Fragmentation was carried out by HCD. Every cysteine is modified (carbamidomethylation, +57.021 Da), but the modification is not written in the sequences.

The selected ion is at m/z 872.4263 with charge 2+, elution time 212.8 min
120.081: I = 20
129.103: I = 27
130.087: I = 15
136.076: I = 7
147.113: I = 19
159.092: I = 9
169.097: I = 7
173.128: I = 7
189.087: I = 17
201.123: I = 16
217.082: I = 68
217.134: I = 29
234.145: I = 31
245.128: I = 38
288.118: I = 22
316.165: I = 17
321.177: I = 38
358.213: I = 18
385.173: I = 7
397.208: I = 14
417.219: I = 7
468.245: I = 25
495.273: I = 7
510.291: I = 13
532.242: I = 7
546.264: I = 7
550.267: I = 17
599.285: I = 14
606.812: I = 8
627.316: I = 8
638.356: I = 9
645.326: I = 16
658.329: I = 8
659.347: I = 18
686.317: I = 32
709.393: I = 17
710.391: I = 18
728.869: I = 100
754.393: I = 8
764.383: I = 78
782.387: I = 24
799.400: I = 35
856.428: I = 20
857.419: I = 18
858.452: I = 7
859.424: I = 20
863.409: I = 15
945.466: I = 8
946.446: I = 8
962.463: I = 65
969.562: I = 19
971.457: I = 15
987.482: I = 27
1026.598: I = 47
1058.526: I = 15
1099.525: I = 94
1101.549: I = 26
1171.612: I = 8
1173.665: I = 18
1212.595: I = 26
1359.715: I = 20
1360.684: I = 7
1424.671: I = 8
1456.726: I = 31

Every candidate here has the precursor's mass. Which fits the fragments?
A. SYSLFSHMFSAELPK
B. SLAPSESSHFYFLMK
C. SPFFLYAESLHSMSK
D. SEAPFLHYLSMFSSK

D, i.e. SEAPFLHYLSMFSSK.

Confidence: high
Peak labels: 120.081 [imm. F], 129.103 [y1-H2O], 130.087 [y1-NH3], 136.076 [imm. Y], 147.113 [y1], 169.097 [AP internal], 173.128 [LS-CO internal], 189.087 [a2], 201.123 [LS internal], 217.082 [b2], 217.134 [PF-CO internal], 234.145 [y2], 245.128 [PF internal], 288.118 [b3], 316.165 [APF internal], 321.177 [y3], 358.213 [PFL internal], 385.173 [b4], 468.245 [y4], 495.273 [PFLH internal], 532.242 [b5], 550.267 [y9++], 599.285 [y5], 606.812 [y10++], 627.316 [b6-H2O], 645.326 [b6], 686.317 [y6], 728.869 [y12++], 754.393 [a7], 764.383 [y13++], 782.387 [b7], 799.400 [y7], 863.409 [precursor-H2O++], 962.463 [y8], 1058.526 [b9], 1099.525 [y9], 1212.595 [y10], 1456.726 [y12]